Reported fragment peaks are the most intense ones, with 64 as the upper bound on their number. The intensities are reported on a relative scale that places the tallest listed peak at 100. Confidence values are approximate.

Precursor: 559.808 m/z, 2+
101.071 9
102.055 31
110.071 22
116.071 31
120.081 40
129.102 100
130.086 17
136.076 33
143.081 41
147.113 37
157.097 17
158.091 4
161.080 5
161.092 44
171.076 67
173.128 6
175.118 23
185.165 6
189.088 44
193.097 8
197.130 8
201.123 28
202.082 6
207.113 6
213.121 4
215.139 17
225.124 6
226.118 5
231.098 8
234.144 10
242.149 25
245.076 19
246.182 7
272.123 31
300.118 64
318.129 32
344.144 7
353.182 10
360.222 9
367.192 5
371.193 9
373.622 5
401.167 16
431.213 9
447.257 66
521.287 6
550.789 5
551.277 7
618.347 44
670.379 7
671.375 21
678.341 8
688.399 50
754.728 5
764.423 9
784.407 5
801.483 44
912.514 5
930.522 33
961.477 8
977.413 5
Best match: STELQISNVK, probability 99%
Modifications: none
Chemical formula: C47H83N13O18
Calculated mass: 1117.5979 Da
Matched intensity: 62%
Bonds covered: 7 of 9
Source protein: Nuclear valosin-containing protein-like (Nvl, Q9DBY8)
Taxon: Mus musculus
What each peak is:
m/z 101.071: imm(Q)
m/z 102.055: imm(E)
m/z 129.102: y1-18
m/z 130.086: y1-17
m/z 147.113: y1
m/z 161.092: a2
m/z 171.076: b2-18
m/z 173.128: IS-28 internal
m/z 189.088: b2
m/z 201.123: IS internal
m/z 202.082: SN internal
m/z 231.098: TE internal
m/z 242.149: LQ internal
m/z 246.182: y2
m/z 300.118: b3-18
m/z 318.129: b3
m/z 353.182: ELQ-18 internal
m/z 360.222: y3
m/z 371.193: ELQ internal
m/z 431.213: b4
m/z 447.257: y4
m/z 671.375: y6-17
m/z 688.399: y6
m/z 801.483: y7
m/z 912.514: y8-18
m/z 930.522: y8
Further peaks fit a co-eluting peptide: GVDEVPSSISK (2+, m/z 559.29): b2 157.097, y2 234.144, b3 272.123, b4 401.167, y6 618.347, y9 961.477

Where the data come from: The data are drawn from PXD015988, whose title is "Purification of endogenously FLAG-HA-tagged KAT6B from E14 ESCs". Source organism: Mus musculus. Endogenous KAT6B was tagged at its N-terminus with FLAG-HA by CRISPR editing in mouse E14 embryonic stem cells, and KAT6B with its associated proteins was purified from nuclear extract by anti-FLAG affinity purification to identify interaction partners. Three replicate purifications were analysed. Sample details: strain: E14 embryonic stem cells; material: nuclear extract; genotype: endogenous N-terminal FLAG-HA-tagged Kat6b; treatment: FLAG affinity purification, bait KAT6B; extract: anti-FLAG pull-down eluate, in-gel trypsin digest. enzyme=trypsin. MS/MS on Orbitrap Fusion Lumos, fragmentation by HCD.